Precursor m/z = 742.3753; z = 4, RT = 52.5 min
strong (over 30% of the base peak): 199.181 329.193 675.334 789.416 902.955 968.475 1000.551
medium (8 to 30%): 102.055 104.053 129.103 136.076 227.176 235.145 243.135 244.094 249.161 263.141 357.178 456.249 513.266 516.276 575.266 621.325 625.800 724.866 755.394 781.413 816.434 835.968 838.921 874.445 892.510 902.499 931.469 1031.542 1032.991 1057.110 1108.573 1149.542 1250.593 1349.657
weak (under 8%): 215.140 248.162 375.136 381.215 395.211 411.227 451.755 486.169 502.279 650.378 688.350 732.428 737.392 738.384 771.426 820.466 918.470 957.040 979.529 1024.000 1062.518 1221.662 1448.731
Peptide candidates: {"LYKESPALEMGADLVVTSMDKLMDGPR": "99%"}
Elemental formula: C128H212N32O42S3
Bond coverage: 18 of 26
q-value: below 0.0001
Protein's organism: Methanococcus maripaludis
Observed mass: 2965.472 Da
What each peak is: 329.193 (y3 +GPR), 575.266 (y5 +MD), 688.350 (y6 +L), 816.434 (y7 +K), 931.469 (y8 +D), 1062.518 (y9 +M), 1149.542 (y10 +S), 1250.593 (y11 +T), 625.800 (y11(2+)), 1349.657 (y12 +V), 675.334 (y12(2+)), 1448.731 (y13 +V), 724.866 (y13(2+)), 781.413 (y14(2+) +L), 838.921 (y15(2+) +D), 874.445 (y16(2+) +A), 902.955 (y17(2+) +G), 968.475 (y18(2+) +M), 1032.991 (y19(2+) +E), 621.325 (b5), 789.416 (b7 +PA), 395.211 (b7(2+)), 902.499 (b8 +L), 451.755 (b8(2+)), 1031.542 (b9 +E), 516.276 (b9(2+)), 1024.000 (y19-H2O(2+)), 249.161 (a2), 215.140 (int LE-CO), 243.135 (int LE), 244.094 (int GAD), 357.178 (int GADL), 375.136 (int MGAD), 411.227 (int PALE), 102.055 (imm E), 104.053 (imm M), 136.076 (imm Y)

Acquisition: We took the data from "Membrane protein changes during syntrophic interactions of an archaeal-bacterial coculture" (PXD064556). The study's record names Nitratidesulfovibrio vulgaris str. Hildenborough and Methanococcus maripaludis S2. Experimental condition: treatment: monoculture; material: whole cells; medium: CCMA medium, anaerobic, 37 °C; time: stationary phase. The peptides come from proteins digested with trypsin. Instrument = Orbitrap Exploris 480; fragmentation = HCD.